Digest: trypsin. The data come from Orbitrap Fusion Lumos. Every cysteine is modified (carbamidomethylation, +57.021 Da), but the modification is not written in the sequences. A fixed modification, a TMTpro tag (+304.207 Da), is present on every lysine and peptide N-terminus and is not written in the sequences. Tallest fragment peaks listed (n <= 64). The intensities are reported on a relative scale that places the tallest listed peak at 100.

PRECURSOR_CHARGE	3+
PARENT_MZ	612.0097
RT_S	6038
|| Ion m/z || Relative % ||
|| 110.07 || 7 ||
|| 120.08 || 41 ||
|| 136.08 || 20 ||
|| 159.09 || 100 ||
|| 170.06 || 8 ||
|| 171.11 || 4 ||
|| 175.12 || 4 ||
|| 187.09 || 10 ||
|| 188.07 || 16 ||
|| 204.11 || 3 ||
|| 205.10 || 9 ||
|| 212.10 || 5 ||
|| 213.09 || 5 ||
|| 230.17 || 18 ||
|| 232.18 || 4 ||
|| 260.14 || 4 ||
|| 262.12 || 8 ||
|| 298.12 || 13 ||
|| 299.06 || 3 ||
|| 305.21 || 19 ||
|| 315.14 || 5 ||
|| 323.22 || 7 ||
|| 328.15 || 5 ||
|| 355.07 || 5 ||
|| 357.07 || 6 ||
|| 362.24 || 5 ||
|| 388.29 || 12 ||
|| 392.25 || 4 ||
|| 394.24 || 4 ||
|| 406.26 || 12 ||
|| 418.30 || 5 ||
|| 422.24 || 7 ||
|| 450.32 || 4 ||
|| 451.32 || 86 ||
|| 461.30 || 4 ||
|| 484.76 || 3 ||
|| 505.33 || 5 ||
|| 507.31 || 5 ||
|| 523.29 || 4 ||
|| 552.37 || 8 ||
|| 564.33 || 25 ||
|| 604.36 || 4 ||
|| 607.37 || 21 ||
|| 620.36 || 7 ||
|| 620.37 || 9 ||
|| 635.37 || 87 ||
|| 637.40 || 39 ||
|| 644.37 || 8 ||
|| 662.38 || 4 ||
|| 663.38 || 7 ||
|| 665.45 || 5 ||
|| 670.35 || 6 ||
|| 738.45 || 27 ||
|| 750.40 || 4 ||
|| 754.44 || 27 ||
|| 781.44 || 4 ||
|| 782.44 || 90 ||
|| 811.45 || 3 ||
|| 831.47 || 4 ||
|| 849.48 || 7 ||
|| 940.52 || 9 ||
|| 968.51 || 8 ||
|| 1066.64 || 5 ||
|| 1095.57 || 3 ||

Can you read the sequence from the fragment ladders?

The precursor at m/z 612.0097 with charge 3+ has a neutral mass of 1833.007 Da.

With water plus a proton (19.018) as the starting point, the y ladder from the C-terminus reads:
y1 451.32: +432.30 = K(+304.21)
y2 637.40: +186.08 = W
y3 738.45: +101.05 = T
From the end of the y ladder to the whole peptide (MH+): 1095.56 = a gap that this step does not resolve

Take a proton (1.007) as the start and read the b series from the N-terminus:
b1 406.26: +405.25 = T with the terminal +304.21
b2 507.31: +101.05 = T
b3 564.33: +57.02 = G
b4 635.37: +71.04 = A
b5 782.44: +147.07 = F
b6 968.51: +186.07 = W

From b 968.51, y 738.45 and the neutral mass: 128.06 = Q

This spectrum was matched to TTGAFWQTWK, which has a computed mass of 1833.007 Da.

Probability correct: 99%
Labelled peaks: 159.09: W immonium, 782.44: b5, 635.37: b4, 451.32: y1, 120.08: F immonium, 637.40: y2, 738.45: y3, 754.44: a5, 564.33: b3, 607.37: a4, 305.21: tag ion, 406.26: b1, 620.37: y2-NH3, 940.52: a6, 968.51: b6, 849.48: y4-NH3, 507.31: b2, 315.14: int(WQ)